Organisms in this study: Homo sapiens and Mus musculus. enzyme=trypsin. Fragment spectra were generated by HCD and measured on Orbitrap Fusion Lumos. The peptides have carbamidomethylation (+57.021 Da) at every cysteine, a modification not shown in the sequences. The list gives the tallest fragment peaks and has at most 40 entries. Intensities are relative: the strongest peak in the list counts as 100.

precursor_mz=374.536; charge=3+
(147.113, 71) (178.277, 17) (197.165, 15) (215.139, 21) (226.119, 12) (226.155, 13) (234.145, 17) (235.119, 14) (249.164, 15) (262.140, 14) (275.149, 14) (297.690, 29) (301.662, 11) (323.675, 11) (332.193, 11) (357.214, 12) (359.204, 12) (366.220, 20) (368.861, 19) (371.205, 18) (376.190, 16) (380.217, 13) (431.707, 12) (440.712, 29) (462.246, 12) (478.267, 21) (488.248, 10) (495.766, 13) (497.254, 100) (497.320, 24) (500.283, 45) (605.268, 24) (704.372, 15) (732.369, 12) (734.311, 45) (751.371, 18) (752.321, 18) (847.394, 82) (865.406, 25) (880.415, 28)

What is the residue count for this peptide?
Length: 9 residues.

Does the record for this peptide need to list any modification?
No.

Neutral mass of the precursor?
Mass (neutral) 1120.586 Da, computed as (m/z − 1.00728) × 3.

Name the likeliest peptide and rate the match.
KLEERGFDK
Confidence: 0.98

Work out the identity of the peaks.
147.11	y1
262.14	y2
368.86	p-NH3+++
376.19	y6++
431.71	y7-H2O++
440.71	y7++
488.25	b8++
497.25	y8++
751.37	y6
880.42	y7

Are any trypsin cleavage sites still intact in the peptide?
Uncut after K1 and R5; total 2.